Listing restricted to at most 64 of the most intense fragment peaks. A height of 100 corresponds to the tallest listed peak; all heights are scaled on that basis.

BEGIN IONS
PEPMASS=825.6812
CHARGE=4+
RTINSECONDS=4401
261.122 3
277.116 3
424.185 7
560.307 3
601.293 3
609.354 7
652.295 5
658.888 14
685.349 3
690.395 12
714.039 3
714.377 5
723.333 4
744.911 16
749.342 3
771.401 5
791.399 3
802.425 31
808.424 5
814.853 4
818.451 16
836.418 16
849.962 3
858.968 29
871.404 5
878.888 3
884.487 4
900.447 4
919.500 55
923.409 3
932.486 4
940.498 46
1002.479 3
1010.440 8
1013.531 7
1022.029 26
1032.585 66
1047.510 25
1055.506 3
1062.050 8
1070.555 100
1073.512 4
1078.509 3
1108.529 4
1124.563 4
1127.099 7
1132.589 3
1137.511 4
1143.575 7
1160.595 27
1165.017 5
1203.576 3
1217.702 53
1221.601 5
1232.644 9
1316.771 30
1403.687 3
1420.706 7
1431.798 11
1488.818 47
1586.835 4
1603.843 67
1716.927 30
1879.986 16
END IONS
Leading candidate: FELGLEFPNLPYYIDGDVK(cam)LTQSMAIIR
Probability: 90%
Mods: carbamidomethylation on K19
Molecular formula: C153H235N35O44S
Mass error: +0.3 ppm
Intensity explained: 88%
Cleavages seen: 17 of 27
Source protein: Glutathione S-transferase class-mu 26 kDa isozyme (P08515)
Position in protein: 46-73
Taxon: Schistosoma japonicum
Measured neutral mass: 3298.696 Da
Stretches of unproven order: F1-E2, L3-L5, E6-F7, P8-N9, S23-R28
Ion assignments: 261.122 = internal PY | 277.116 = b2 | 424.185 = internal PYY | 560.307 = b5 | 609.354 = y10²⁺ | 652.295 = internal PYYID | 658.888 = y11²⁺ | 690.395 = y6 | 714.039 = y18³⁺ | 714.377 = y18³⁺ 13C | 744.911 = y13²⁺ | 802.425 = y14²⁺ | 808.424 = a7 | 818.451 = y7 | 836.418 = b7 | 849.962 = y15-H2O²⁺ | 858.968 = y15²⁺ | 919.500 = y8 | 940.498 = y16²⁺ | 1022.029 = y17²⁺ | 1032.585 = y9 | 1047.510 = b9 | 1062.050 = y18-NH3²⁺ | 1070.555 = y18²⁺ | 1127.099 = y19²⁺ | 1143.575 = b10-NH3 | 1160.595 = b10 | 1217.702 = y10 | 1232.644 = y21²⁺ | 1316.771 = y11 | 1403.687 = b12-NH3 | 1420.706 = b12 | 1431.798 = y12 | 1488.818 = y13 | 1603.843 = y14 | 1716.927 = y15 | 1879.986 = y16

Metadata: Organism of origin: Solanum tuberosum. The digestion used trypsin. Which instrument? Q Exactive.